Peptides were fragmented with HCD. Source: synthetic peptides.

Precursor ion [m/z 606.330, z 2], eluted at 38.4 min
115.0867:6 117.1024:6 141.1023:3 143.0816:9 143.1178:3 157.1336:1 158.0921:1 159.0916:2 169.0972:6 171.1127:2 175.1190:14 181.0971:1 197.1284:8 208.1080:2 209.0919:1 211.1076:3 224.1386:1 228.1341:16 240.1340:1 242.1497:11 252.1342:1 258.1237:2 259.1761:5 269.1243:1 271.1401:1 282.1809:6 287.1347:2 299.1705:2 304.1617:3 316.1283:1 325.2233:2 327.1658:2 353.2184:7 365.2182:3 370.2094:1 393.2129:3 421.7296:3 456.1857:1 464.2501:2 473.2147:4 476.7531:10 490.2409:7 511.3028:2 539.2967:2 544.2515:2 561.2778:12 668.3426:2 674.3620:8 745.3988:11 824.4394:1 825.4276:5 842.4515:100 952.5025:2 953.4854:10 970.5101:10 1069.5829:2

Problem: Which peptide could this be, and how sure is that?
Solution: AAVQPALAWER
Conf.: 99%

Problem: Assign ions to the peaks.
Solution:
842.4515  y7
228.1341  internal VQ
175.1190  y1
561.2778  y4
242.1497  b3
745.3988  y6
476.7531  y8-H2O²⁺
953.4854  y8-NH3
970.5101  y8
143.0816  b2
674.3620  y5
490.2409  y3
353.2184  internal PALA
282.1809  internal PAL
115.0867  a2
169.0972  internal PA
825.4276  y7-NH3
473.2147  y3-NH3
304.1617  y2
143.1178  internal AV-CO
421.7296  y7²⁺
141.1023  internal PA-CO
171.1127  internal AV
539.2967  internal PALAW
287.1347  y2-NH3
952.5025  y8-H2O
1069.5829  y9
668.3426  internal PALAWE
299.1705  internal AVQ
258.1237  internal AW
544.2515  y4-NH3
159.0916  immonium W
316.1283  internal WE
824.4394  y7-H2O
224.1386  b3-H2O
370.2094  b4
158.0921  y1-NH3

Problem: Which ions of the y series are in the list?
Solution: y1, y2, y3, y4, y5, y6, y7, y8 and y9.

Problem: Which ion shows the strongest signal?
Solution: The annotation at m/z 842.4515 is y7, which stands for the last 7 residues (PALAWER), charge 1+.